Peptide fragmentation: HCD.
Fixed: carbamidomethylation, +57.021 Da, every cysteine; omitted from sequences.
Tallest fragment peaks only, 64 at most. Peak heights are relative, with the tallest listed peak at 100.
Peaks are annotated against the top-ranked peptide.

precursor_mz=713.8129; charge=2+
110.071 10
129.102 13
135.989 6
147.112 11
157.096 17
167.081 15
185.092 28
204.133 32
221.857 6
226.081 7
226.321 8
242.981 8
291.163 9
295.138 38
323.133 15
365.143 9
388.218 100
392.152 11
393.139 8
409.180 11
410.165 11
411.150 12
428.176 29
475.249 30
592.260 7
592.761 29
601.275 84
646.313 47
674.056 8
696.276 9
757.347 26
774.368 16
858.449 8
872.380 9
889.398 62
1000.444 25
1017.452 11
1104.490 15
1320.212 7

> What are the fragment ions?
y(1) at 147.112, y(2) at 204.133, y(3) at 291.163, y(4) at 388.218, y(5) at 475.249, y(7) at 646.313, y(8) at 774.368, y(9) at 889.398, y(10) at 1017.452, y(11) at 1104.490, y(12)^2 at 601.275, b(2) at 226.081, b(3) at 323.133, b(4) at 410.165, y(1)-H2O at 129.102, y(8)-NH3 at 757.347, y(12)-NH3^2 at 592.761, b(4)-H2O at 392.152, b(4)-NH3 at 393.139, a(3) at 295.138, int(PS-CO) at 157.096, int(PS-H2O) at 167.081, int(PS) at 185.092, int(PSQD) at 428.176

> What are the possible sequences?
(pyro)-QNPSQDQGNSPSGK [0.99]